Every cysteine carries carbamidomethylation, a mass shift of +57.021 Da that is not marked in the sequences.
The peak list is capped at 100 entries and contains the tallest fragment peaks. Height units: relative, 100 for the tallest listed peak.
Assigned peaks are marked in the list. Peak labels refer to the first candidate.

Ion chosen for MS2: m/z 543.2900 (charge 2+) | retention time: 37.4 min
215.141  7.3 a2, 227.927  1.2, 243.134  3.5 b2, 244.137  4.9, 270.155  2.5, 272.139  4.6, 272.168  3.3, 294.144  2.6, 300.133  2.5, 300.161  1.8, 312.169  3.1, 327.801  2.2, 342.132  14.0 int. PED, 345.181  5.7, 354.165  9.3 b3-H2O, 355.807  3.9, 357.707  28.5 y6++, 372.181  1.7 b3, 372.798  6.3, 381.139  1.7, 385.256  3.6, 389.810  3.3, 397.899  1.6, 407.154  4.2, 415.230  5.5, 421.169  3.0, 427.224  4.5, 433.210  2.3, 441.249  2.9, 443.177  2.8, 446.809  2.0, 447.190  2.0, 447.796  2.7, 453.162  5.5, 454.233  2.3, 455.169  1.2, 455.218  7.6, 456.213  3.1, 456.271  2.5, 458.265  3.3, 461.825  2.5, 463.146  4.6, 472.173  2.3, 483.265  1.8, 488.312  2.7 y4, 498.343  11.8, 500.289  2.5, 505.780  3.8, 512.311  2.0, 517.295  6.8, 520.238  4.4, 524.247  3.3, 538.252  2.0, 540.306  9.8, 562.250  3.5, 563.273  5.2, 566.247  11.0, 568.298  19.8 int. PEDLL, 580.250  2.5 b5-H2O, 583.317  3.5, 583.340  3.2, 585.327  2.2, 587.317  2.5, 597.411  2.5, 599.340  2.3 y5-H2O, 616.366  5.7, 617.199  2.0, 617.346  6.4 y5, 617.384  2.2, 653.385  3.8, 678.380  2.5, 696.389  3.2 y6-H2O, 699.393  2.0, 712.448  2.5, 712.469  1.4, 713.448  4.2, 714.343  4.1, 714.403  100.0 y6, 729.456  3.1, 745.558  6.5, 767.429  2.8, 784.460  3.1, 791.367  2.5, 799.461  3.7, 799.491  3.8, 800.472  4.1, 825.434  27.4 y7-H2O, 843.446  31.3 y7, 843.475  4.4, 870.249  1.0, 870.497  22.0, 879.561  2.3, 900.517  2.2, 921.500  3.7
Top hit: ELEPEDLLK
Confidence: very strong
Also possible: none in contention
Formula: C48H80N10O18 | Precursor mass error: +0.2 ppm | Matched intensity: 46% | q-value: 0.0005 | Species: Brucella abortus | Observed mass: 1084.565 Da | Order not shown by the fragments: E1-L2, D6-K9

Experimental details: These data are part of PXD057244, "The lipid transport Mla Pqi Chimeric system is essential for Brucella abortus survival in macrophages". Sample species: Brucella abortus. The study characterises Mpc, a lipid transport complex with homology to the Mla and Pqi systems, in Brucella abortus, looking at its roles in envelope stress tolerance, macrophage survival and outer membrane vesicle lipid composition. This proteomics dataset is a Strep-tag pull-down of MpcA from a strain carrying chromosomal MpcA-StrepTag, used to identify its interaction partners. The enzyme used for digestion was trypsin. Analysis was carried out on timsTOF Pro.